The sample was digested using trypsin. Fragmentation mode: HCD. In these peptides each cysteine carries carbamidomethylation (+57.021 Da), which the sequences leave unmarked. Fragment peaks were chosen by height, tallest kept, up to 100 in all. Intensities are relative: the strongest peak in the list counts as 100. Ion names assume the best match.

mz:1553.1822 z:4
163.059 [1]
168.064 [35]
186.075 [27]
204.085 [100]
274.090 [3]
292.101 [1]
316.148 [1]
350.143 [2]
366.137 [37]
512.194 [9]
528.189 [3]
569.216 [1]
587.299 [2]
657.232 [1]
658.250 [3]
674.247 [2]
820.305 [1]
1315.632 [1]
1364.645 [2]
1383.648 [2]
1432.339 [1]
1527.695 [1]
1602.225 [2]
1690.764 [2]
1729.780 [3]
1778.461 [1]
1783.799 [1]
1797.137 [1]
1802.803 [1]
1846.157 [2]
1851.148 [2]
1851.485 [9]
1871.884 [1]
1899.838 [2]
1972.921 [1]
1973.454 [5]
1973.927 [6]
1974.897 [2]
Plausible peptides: unidentified
Precursor neutral mass: 6208.700 Da